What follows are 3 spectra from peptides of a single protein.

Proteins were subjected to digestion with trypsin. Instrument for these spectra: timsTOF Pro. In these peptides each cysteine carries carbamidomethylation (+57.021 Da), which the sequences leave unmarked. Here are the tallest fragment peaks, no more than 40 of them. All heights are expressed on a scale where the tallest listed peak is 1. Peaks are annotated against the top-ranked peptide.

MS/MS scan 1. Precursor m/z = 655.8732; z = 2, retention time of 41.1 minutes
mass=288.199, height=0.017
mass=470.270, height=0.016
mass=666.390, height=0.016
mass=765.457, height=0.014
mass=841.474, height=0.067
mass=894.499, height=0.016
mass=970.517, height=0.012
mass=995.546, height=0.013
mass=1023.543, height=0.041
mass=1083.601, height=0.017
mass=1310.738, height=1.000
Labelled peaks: {"288.199": "y2", "470.270": "b4", "666.390": "b6", "765.457": "b7", "841.474": "y7", "894.499": "b8", "970.517": "y8", "995.546": "a9", "1023.543": "b9", "1083.601": "y9", "1310.738": "p"}
Call: ARLEPVVEELR
Chance of being right: 0.99
Other contenders: none found

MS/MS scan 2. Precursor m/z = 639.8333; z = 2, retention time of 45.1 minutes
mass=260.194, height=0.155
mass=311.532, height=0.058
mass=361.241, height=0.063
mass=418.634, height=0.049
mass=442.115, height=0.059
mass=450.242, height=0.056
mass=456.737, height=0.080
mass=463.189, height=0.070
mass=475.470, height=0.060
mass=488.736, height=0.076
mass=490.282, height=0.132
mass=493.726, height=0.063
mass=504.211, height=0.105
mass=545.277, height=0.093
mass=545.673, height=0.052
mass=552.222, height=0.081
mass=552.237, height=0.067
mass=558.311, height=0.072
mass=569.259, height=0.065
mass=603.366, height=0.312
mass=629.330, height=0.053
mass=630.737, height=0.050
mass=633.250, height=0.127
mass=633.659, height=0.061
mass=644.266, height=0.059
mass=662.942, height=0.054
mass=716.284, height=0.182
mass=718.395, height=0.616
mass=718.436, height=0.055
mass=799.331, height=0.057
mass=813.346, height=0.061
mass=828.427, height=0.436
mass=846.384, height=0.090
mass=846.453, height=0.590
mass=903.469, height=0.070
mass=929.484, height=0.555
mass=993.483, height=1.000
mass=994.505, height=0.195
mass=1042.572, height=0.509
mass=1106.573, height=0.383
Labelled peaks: {"260.194": "y2", "361.241": "y3", "488.736": "y8-NH3++", "490.282": "y4", "504.211": "IM(ox)QD internal", "545.277": "y9-NH3++", "603.366": "y5", "718.395": "y6", "828.427": "y7-H2O", "846.453": "y7", "929.484": "y8-CH4SO", "993.483": "y8", "1042.572": "y9-CH4SO", "1106.573": "y9"}
Call: TAIM(ox)QDIETLK
Chance of being right: 0.99
Other contenders: none found

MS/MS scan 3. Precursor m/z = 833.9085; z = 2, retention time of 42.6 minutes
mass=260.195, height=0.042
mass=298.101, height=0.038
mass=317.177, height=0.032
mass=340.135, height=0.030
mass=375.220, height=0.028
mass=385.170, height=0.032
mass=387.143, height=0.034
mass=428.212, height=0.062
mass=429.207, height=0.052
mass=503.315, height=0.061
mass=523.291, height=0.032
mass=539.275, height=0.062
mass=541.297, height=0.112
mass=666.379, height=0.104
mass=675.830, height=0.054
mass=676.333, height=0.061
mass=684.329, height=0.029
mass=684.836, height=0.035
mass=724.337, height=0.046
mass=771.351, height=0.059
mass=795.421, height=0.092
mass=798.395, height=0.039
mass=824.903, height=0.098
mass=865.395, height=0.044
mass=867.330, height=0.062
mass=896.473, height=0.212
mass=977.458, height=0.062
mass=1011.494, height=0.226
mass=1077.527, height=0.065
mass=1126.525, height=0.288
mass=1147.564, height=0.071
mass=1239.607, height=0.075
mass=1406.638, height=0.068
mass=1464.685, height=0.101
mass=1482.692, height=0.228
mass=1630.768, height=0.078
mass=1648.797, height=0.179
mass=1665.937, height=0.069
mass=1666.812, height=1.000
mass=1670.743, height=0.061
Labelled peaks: {"260.195": "y2", "375.220": "y3", "428.212": "b4", "503.315": "y4", "523.291": "b5-H2O", "541.297": "b5", "666.379": "y5", "675.830": "y11-NH3++", "676.333": "y11-NH3++ iso1", "684.329": "y11++", "684.836": "y11++ iso1", "771.351": "b7", "795.421": "y6", "798.395": "y13++", "824.903": "p-H2O++", "896.473": "y7", "1011.494": "y8", "1126.525": "y9", "1239.607": "y10", "1464.685": "y12-H2O", "1482.692": "y12", "1666.812": "p"}
Call: ALDQLDDTEYKDLK
Chance of being right: 0.99
Other contenders: none found

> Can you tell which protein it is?
Apolipoprotein A-Ib (apoa1b, A0A8C9ZIM2, Sander lucioperca).

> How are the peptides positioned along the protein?
ALDQLDDTEYKDLK (48-61), TAIMQDIETLK (102-112), ARLEPVVEELR (157-167).

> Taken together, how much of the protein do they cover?
Coverage 14% (36/261 residues).